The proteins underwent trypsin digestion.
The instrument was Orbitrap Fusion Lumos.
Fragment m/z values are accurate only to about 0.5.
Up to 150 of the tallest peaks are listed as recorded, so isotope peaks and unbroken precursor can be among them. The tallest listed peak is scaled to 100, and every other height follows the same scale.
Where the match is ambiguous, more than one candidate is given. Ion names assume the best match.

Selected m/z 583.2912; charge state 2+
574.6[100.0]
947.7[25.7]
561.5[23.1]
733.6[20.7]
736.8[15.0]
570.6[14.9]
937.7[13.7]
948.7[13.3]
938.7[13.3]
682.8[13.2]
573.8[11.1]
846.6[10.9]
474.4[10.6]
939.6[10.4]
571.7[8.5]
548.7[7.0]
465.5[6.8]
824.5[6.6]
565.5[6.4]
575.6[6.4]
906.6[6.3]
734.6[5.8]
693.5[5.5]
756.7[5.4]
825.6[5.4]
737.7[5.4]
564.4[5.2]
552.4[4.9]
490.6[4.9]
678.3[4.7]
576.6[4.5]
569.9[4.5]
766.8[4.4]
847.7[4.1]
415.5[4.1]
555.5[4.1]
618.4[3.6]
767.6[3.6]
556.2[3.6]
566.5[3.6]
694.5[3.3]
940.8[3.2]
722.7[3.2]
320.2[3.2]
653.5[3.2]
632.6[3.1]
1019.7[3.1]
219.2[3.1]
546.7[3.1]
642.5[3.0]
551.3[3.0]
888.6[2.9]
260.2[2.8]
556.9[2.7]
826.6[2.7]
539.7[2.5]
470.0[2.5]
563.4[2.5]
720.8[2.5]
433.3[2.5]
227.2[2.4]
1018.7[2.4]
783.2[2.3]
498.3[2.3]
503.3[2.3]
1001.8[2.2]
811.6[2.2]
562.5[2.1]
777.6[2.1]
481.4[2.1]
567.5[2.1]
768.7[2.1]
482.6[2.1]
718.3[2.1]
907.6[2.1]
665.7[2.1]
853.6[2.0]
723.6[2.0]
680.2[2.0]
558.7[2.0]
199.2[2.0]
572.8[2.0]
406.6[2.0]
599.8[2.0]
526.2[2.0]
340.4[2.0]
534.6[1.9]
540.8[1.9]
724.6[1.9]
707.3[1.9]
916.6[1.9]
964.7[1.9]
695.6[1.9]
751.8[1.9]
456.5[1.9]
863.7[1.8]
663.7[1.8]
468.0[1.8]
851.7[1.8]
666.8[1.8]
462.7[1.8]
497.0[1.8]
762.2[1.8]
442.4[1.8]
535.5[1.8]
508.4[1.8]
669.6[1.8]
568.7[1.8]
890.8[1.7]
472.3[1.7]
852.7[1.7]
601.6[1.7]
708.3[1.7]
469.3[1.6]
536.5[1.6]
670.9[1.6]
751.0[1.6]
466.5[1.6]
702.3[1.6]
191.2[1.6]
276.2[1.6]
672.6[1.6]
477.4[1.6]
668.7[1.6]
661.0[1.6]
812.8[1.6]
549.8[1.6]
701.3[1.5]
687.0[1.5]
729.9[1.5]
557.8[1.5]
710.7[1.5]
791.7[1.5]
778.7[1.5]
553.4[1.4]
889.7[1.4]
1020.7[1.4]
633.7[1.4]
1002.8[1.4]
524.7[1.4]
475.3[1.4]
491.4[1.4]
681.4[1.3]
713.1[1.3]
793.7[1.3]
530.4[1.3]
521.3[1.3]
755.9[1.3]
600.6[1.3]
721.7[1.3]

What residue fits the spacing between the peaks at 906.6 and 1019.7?
Subtraction gives 113.1, which matches the residue mass of leucine or isoleucine (L/I) (113.1).

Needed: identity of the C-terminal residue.
K (lysine).

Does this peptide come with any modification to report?
No modifications to list.

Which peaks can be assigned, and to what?
733.6 is y6+; 846.6 is y7+ +L; 947.7 is y8+ +T; 474.4 is y8++; 1018.7 is y9+ +A; 906.6 is b8+; 1019.7 is b9+ +I; 888.6 is b8-H2O+; 574.6 is precursor-H2O++; 734.6 is y6+ iso1; 847.7 is y7+ iso1; 889.7 is b8-H2O+ iso1; 907.6 is b8+ iso1; 948.7 is y8+ iso1; 1020.7 is b9+ iso1

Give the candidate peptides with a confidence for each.
FATLDDQDIK
Probability: 99%
Could also be: none

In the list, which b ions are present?
b8 and b9.

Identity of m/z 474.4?
The signal at m/z 474.4 corresponds to y8++, namely the last 8 residues (TLDDQDIK), charge 2+.

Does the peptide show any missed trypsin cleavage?
The peptide contains none.

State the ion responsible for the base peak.
The m/z 574.6 peak is precursor-H2O++, meaning the whole peptide after loss of water.